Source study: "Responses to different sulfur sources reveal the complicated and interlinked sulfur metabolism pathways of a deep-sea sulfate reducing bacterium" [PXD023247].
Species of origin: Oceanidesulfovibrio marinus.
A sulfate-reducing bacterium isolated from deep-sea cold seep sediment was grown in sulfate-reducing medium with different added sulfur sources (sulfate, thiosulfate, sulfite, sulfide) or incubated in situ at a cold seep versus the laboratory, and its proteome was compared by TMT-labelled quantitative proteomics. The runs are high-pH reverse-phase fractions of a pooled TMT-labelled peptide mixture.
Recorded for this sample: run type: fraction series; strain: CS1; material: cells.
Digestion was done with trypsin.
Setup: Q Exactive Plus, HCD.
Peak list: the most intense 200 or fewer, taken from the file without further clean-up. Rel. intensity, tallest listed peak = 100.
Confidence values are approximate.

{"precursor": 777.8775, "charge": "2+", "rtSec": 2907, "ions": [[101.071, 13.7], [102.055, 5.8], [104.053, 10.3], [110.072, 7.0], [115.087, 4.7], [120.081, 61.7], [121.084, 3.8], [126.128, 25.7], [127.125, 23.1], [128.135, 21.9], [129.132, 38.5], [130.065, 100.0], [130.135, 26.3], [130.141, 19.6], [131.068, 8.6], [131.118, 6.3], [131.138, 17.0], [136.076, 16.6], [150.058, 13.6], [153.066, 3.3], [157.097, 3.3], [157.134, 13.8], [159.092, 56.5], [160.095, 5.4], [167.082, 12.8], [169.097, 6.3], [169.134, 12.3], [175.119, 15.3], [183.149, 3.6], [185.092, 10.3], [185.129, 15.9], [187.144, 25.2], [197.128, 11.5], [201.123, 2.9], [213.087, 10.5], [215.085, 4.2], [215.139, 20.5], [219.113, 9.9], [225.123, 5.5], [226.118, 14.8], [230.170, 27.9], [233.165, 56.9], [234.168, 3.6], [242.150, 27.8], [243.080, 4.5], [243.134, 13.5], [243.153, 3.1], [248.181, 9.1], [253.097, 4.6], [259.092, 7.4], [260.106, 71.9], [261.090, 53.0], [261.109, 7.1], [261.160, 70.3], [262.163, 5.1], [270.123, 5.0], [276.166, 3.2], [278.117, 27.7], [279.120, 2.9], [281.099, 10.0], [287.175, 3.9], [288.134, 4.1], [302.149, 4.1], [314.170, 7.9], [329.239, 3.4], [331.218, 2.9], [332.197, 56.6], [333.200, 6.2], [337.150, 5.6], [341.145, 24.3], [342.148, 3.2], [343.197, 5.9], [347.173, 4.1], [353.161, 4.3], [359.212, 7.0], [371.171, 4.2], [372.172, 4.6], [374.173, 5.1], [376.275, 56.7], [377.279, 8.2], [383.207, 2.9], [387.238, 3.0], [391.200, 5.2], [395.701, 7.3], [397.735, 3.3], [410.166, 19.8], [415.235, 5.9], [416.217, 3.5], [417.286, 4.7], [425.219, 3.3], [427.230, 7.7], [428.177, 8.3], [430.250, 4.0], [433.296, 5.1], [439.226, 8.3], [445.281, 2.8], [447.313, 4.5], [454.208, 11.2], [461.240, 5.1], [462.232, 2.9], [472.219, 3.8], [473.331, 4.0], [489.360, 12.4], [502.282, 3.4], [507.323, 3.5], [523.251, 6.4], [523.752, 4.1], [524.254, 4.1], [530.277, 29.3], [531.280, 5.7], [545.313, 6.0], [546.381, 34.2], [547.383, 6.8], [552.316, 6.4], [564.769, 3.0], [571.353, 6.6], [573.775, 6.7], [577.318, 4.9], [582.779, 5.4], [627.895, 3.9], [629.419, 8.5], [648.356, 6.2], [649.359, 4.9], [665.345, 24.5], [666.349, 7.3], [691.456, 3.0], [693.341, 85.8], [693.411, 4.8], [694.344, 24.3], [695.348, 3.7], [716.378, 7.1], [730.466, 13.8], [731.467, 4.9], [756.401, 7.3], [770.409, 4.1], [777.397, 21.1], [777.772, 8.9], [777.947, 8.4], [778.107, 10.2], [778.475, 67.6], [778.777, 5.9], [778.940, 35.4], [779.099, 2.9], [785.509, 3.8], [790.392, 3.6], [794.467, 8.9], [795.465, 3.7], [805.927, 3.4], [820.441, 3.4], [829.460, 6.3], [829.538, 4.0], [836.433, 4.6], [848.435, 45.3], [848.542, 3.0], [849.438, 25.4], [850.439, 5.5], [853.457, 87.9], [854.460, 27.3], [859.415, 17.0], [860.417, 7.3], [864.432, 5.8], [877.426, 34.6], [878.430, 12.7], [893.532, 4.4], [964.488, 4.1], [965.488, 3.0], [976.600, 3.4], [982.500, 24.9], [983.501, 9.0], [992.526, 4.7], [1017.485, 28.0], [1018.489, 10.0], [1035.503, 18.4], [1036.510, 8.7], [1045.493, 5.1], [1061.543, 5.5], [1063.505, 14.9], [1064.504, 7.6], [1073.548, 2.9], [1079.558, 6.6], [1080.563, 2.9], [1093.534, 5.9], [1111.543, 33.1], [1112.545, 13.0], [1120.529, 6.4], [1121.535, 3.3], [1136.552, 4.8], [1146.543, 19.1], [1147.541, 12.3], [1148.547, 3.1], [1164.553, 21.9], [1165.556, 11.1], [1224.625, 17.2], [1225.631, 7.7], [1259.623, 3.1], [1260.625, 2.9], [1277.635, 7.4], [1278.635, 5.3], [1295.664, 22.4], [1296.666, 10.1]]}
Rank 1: (tmt)-EGNYPSWTLQM [99%]
Precursor error: +1.1 ppm
Intensity explained: 35%
Backbone bonds with an ion: 9 of 10
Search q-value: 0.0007
Measured neutral mass: 1553.740 Da
Peptide ends: one end was not made by the enzyme
Order taken from the database: G2-N3
Peak annotations: 101.071: Q immonium | 102.055: E immonium | 104.053: M immonium | 126.128: reporter ion | 127.125: reporter ion | 128.135: reporter ion | 129.132: reporter ion | 130.135: reporter ion | 130.141: reporter ion | 131.138: reporter ion | 136.076: Y immonium | 150.058: y1 | 159.092: W immonium | 160.095: W immonium 13C | 230.170: tag ion | 260.106: y2-H2O | 261.090: y2-NH3 | 261.109: y2-H2O 13C | 278.117: y2 | 279.120: y2 13C | 331.218: a1 | 343.197: internal-TLQ | 353.161: internal-PSW-H2O | 359.212: b1 | 371.171: internal-PSW | 374.173: y3-NH3 | 391.200: y3 | 472.219: internal-PSWT | 502.282: a3 | 530.277: b3 | 531.280: b3 13C | 665.345: a4 | 666.349: a4 13C | 693.341: b4 | 694.344: b4 13C | 695.348: b4 13C2 | 790.392: b5 | 859.415: b6-H2O | 860.417: b6-H2O 13C | 877.426: b6 | 878.430: b6 13C | 1035.503: a7 | 1036.510: a7 13C | 1045.493: b7-H2O | 1063.505: b7 | 1064.504: b7 13C | 1136.552: a8 | 1146.543: b8-H2O | 1147.541: b8-H2O 13C | 1148.547: b8-H2O 13C2 | 1164.553: b8 | 1165.556: b8 13C | 1259.623: b9-H2O | 1260.625: b9-H2O 13C | 1277.635: b9 | 1278.635: b9 13C